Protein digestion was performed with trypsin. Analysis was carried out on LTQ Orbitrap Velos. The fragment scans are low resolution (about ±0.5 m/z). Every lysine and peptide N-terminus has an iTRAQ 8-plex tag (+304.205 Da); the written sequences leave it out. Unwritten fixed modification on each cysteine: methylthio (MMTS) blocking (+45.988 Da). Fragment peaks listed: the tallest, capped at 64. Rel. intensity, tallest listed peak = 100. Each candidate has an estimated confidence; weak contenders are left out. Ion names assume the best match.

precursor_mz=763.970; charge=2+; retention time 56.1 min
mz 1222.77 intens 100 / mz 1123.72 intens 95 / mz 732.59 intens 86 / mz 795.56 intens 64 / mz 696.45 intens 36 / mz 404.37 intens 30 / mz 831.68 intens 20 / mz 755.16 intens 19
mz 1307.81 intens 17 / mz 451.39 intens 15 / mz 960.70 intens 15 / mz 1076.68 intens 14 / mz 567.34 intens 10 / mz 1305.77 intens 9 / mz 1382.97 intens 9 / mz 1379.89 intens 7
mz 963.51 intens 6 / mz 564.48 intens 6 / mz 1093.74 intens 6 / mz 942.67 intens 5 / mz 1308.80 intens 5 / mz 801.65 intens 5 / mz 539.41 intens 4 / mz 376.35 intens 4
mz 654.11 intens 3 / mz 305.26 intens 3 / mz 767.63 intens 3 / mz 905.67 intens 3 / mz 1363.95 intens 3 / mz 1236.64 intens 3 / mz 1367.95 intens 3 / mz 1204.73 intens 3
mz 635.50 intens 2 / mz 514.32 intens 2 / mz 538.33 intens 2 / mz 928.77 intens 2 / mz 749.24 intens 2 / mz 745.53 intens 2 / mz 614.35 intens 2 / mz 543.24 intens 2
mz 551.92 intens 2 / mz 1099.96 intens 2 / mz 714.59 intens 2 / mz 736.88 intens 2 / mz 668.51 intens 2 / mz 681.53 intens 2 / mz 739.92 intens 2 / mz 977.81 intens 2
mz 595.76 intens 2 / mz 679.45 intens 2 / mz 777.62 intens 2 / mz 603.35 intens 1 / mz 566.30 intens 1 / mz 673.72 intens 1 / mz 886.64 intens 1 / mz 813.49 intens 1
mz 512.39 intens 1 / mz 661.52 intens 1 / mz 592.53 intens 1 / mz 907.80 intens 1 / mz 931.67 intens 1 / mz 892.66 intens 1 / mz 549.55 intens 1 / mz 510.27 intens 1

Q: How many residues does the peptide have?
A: 8 residues in total.

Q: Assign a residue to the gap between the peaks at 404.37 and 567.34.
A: The step is 162.97; tyrosine (Y) has residue mass 163.06 and matches it.

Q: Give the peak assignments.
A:
1123.72  y7
732.59  y4
795.56  b4
696.45  b3
404.37  b1
831.68  y5
755.16  parent-H2O²⁺
451.39  y1
960.70  y6
1076.68  b7
567.34  b2
963.51  b6
564.48  y2
942.67  y6-H2O
539.41  a2
376.35  a1
635.50  y3

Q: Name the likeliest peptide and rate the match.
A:
1. VYEVPALK: 99%

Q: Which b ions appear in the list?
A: b1, b2, b3, b4, b6 and b7.